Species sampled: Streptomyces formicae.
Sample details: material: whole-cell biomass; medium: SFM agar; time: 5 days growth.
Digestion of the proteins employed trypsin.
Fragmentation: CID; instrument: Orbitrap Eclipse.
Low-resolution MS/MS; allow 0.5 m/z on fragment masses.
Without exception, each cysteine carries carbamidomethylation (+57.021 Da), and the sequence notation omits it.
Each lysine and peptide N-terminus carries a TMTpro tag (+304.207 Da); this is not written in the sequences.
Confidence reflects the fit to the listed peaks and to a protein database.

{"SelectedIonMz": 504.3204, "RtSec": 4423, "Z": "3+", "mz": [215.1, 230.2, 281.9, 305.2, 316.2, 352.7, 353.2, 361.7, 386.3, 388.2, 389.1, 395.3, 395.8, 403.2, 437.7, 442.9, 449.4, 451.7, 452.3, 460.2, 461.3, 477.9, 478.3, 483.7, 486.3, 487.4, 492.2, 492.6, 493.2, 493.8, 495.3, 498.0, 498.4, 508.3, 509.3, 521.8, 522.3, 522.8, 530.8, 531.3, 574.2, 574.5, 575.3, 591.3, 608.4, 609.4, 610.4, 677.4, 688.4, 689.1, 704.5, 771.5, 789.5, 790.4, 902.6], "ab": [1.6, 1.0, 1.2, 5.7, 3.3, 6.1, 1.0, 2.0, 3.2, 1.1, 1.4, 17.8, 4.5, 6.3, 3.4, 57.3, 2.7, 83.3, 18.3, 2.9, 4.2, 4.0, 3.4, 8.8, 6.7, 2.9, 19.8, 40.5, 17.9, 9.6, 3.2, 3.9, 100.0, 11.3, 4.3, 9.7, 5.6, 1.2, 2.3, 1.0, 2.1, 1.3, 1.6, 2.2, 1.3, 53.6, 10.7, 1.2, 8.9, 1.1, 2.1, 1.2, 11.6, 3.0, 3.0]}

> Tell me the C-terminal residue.
The residue is lysine (K).

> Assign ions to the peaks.
305.2 is y3 2+, 352.7 is y4-H2O 2+, 361.7 is y4 2+, 386.3 is b5-H2O 2+, 395.3 is b5 2+, 442.9 is b6-H2O 2+, 451.7 is b6 2+, 461.3 is b2, 498.4 is precursor-H2O 3+, 508.3 is y2, 509.3 is y2 M+1, 521.8 is b8-H2O 2+, 530.8 is b8 2+, 591.3 is y3-H2O, 609.4 is y3, 610.4 is y3 M+1, 688.4 is b4, 704.5 is y4-H2O, 789.5 is b5, 790.4 is b5 M+1, 902.6 is b6

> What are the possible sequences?
GVLNTLTGK (prob. 0.99)